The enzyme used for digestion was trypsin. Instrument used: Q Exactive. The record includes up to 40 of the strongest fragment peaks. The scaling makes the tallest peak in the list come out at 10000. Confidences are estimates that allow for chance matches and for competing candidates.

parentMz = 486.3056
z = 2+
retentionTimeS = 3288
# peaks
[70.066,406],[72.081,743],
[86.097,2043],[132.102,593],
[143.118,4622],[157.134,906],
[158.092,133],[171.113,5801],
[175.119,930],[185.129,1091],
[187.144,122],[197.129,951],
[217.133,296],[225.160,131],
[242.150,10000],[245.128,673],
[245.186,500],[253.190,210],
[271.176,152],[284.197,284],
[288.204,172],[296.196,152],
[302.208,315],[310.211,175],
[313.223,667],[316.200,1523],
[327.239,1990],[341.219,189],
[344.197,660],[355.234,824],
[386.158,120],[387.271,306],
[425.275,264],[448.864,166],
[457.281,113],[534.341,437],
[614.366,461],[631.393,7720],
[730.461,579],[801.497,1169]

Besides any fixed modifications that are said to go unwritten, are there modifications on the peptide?
None to report.

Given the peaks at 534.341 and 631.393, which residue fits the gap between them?
Delta = 97.052; match: proline (P) (residue mass 97.053).

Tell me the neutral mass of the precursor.
970.597 Da, i.e. (m/z − 1.00728) × 2.

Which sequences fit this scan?
#1 GLAVPFVLR | confident

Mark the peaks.
70.066: imm. P; 72.081: imm. V; 86.097: imm. L/I; 143.118: a2; 157.134: int LA-CO; 158.092: y1-NH3; 171.113: b2; 175.119: y1; 185.129: int LA; 197.129: int VP; 217.133: int PF-CO; 242.150: b3; 245.128: int PF; 271.176: y2-NH3; 284.197: int LAV; 288.204: y2; 313.223: a4; 316.200: y5++; 341.219: b4; 344.197: int VPF; 387.271: y3; 457.281: int PFVL; 534.341: y4; 614.366: y5-NH3; 631.393: y5; 730.461: y6; 801.497: y7

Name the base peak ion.
m/z 242.150 represents b3, namely the first 3 residues (GLA), charge 1+.